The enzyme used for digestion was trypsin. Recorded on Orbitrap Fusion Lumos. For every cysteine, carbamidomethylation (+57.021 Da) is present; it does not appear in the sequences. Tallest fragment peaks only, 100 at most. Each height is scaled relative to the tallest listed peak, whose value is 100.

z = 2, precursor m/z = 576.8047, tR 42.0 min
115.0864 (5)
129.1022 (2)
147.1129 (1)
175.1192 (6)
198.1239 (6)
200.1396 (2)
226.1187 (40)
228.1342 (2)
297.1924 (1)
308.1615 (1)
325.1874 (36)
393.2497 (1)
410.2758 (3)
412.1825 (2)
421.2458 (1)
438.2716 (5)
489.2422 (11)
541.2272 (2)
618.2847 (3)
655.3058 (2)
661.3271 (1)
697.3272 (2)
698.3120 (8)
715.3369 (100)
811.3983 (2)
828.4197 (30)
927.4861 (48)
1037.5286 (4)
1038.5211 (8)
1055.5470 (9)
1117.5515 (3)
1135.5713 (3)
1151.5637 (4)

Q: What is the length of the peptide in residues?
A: Length: 10 residues.

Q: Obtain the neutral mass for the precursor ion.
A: 1151.595 Da. Working: subtract the proton mass 1.00728 from the m/z, then multiply by 2.

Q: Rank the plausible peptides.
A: PQVIPEGQER
Estimated confidence: almost certain, 99%

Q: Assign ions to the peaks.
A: y1+ 175.12, a2+ 198.12, internal QV-CO 200.14, b2+ 226.12, internal QV 228.13, a3+ 297.19, b3-NH3+ 308.16, b3+ 325.19, a4+ 410.28, internal PEGQ 412.18, b4-NH3+ 421.25, b4+ 438.27, y4+ 489.24, internal PEGQE 541.23, y5+ 618.28, y6-H2O+ 697.33, y6-NH3+ 698.31, y6+ 715.34, y7-NH3+ 811.40, y7+ 828.42, y8+ 927.49, y9-H2O+ 1037.53, y9-NH3+ 1038.52, y9+ 1055.55

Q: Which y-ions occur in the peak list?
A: y1, y4, y5, y6, y7, y8 and y9.

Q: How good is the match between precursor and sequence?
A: The calculated m/z equals 576.8040; accordingly, the error equals +1.2 ppm.